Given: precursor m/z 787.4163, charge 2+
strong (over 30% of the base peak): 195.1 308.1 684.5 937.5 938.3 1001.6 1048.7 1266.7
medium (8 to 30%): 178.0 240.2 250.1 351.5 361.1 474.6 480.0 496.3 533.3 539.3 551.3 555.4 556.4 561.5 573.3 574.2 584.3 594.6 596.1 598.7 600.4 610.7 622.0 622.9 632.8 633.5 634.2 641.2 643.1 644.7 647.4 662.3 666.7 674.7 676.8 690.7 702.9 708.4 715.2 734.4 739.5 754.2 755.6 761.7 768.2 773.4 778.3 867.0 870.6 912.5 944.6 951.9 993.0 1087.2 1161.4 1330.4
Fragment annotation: no assignments
Candidates, best first: no confident match
Precursor neutral mass: 1572.818 Da

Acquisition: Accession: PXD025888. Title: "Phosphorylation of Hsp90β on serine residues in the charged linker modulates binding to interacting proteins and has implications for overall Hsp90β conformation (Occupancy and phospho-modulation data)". The sample was prepared from Homo sapiens. Run on Orbitrap Fusion. Fragment masses are of low resolution, good to about 0.5 m/z.